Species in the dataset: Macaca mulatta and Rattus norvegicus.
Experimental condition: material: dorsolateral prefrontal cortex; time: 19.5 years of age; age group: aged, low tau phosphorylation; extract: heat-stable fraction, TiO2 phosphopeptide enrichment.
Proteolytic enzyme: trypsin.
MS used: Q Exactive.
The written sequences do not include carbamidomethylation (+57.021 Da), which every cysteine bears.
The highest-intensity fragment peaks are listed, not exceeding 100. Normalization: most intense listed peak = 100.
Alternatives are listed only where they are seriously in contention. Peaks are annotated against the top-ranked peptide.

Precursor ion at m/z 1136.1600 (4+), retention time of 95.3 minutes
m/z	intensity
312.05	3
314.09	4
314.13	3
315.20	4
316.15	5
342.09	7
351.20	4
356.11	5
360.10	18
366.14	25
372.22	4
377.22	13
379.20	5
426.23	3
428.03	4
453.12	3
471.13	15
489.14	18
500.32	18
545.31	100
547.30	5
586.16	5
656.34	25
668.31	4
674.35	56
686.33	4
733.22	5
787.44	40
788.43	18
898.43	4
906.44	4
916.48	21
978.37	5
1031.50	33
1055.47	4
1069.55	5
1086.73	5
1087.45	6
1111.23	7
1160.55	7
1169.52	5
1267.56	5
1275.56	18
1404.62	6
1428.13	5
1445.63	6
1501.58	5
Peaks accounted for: 377.22 y3, 545.31 y5, 674.35 y6, 787.44 y7, 916.48 y8, 1031.50 y9, 1160.55 y10, 1275.56 y11, 1404.62 y12, 686.33 b6, 656.34 y6-H2O, 1501.58 b13-H3PO4, 342.09 EDD-H2O internal, 360.10 EDD internal, 489.14 EEDD internal
Candidate peptides: {"NAKKEDS(+79.97)DEEEEDDSEEDDEDDEDEDEDEDEIEPAVMK isolated at M+1": "50%", "NAKKEDSDEEEEDDS(+79.97)EEDDEDDEDEDEDEDEIEPAVMK isolated at M+1": "35%"}
The doubt is over which residue is modified.
Observed mass: 4540.611 Da (M+1 peak)